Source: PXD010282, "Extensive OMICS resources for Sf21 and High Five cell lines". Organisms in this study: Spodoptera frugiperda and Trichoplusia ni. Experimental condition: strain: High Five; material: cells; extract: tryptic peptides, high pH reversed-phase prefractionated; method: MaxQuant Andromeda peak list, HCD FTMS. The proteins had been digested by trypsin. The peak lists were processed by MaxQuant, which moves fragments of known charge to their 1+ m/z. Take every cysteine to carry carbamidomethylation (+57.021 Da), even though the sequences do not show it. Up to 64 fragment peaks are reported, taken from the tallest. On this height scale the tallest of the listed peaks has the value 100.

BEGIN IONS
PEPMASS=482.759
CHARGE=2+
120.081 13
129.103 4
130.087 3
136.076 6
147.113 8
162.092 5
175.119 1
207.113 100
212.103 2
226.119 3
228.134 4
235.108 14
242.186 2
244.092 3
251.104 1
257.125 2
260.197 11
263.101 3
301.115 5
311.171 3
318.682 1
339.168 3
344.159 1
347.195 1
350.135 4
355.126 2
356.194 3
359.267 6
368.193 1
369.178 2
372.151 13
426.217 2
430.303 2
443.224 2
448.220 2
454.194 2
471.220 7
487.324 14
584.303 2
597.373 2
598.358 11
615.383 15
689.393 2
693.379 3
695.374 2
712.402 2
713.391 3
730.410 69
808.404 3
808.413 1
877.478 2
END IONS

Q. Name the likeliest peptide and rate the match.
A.
- SFDQGAVLK (high, 99%)

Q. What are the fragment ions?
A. 120.081 is F immonium; 129.103 is y1-H2O; 130.087 is y1-NH3; 147.113 is y1; 207.113 is a2; 228.134 is GAV internal; 235.108 is b2; 242.186 is y2-H2O; 244.092 is DQ internal; 257.125 is QGA internal; 260.197 is y2; 263.101 is FD internal; 301.115 is DQG internal; 350.135 is b3; 356.194 is QGAV internal; 359.267 is y3; 372.151 is DQGA internal; 430.303 is y4; 487.324 is y5; 598.358 is y6-NH3; 615.383 is y6; 712.402 is y7-H2O; 730.410 is y7; 877.478 is y8

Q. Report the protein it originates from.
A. Mini-chromosome maintenance complex-binding protein (LOC113497739, A0A7E5VY71, Trichoplusia ni), residues 293 to 301.

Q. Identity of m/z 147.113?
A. m/z 147.113: y1, the last residue (K), charge 1+.

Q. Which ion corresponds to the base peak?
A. Ion: a2. m/z: 207.113. Corresponds to the first 2 residues (SF), charge 1+, minus CO.

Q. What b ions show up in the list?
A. b2 and b3.